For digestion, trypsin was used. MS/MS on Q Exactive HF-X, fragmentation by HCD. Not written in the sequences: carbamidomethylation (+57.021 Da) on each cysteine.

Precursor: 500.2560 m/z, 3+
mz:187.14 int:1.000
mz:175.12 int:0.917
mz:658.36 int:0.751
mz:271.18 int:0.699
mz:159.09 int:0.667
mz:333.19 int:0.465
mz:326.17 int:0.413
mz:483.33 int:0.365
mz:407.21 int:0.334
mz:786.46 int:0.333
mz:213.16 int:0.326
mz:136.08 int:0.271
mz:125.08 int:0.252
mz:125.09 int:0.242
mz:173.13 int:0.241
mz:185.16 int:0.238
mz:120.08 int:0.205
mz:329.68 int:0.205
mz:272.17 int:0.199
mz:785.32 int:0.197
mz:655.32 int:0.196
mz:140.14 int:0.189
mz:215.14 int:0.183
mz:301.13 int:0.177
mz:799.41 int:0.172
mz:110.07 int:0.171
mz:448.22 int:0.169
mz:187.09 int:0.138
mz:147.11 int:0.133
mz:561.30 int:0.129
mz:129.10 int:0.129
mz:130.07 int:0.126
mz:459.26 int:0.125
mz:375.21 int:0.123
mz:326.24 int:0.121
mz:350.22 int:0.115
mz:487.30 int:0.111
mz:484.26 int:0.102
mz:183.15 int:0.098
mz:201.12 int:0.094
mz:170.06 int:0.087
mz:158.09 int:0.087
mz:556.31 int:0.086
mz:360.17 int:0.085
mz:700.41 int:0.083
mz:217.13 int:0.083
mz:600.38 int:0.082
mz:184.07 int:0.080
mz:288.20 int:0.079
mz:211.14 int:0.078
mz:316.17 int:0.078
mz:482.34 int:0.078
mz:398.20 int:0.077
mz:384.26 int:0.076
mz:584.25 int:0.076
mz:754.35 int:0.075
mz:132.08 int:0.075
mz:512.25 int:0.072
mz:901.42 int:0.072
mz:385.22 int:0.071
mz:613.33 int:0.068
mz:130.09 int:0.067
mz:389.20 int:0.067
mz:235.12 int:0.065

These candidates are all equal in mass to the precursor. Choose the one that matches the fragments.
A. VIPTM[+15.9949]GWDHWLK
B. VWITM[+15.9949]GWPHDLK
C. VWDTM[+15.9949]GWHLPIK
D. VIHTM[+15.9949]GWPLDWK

(D)

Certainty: very high, 99%
Peak labels: 658.36 y5+, 159.09 Imm-W, 333.19 y2+, 326.17 internal PLD, 213.16 b2+, 185.16 a2+, 329.68 y5++, 655.32 b6+, 110.07 Imm-H, 448.22 y3+, 147.11 y1+, 561.30 y4+, 129.10 y1-H2O+, 350.22 b3+, 217.13 b4-H2O++, 316.17 y2-NH3+, 512.25 internal WPLD, 130.09 y1-NH3+